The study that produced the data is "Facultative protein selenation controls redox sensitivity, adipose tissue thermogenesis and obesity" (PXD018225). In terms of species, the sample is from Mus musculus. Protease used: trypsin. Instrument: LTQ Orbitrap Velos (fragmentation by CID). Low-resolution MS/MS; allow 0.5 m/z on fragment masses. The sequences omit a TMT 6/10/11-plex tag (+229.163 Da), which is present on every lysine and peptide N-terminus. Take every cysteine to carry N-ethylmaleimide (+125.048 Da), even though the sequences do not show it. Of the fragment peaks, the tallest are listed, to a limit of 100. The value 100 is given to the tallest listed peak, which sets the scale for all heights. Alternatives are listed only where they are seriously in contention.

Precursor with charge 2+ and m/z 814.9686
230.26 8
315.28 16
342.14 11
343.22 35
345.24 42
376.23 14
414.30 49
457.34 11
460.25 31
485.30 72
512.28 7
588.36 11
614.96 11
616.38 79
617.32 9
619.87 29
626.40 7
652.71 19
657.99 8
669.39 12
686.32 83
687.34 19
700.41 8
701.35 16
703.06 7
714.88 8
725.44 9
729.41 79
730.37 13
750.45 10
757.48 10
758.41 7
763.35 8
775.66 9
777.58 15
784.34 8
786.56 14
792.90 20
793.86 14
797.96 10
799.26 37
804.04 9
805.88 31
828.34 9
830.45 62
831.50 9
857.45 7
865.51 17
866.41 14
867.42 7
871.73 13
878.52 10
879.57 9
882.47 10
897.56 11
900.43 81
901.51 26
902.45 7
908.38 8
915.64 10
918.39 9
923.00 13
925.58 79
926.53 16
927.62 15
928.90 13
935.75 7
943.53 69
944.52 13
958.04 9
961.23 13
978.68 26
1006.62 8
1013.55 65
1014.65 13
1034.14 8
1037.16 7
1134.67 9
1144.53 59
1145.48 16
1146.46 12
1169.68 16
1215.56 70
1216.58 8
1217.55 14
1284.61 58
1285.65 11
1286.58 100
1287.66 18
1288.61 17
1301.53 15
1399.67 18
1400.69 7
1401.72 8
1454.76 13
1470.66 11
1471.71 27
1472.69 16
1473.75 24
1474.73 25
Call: LAAMLTLPEDVAR 99%
PTMs: only the fixed ones | Mass error: +3.5 ppm | Explained intensity: 66% | Cleavages seen: 10 of 12 | Measured neutral mass: 1627.923 Da
Annotated peaks: 315.28 (a1); 343.22 (b1); 345.24 (y3); 414.30 (b2); 457.34 (a3); 460.25 (y4); 485.30 (b3); 588.36 (a4); 616.38 (b4); 617.32 (b4 13C); 686.32 (y6); 687.34 (y6 13C); 701.35 (a5); 729.41 (b5); 730.37 (b5 13C); 799.26 (y7); 805.88 (p-H2O^2+); 830.45 (b6); 831.50 (b6 13C); 882.47 (y8-H2O); 900.43 (y8); 901.51 (y8 13C); 925.58 (b7-H2O); 926.53 (b7-H2O 13C); 943.53 (b7); 944.52 (b7 13C); 1013.55 (y9); 1014.65 (y9 13C); 1144.53 (y10); 1145.48 (y10 13C); 1169.68 (b9); 1215.56 (y11); 1216.58 (y11 13C); 1284.61 (b10); 1285.65 (b10 13C); 1286.58 (y12); 1287.66 (y12 13C); 1454.76 (b12)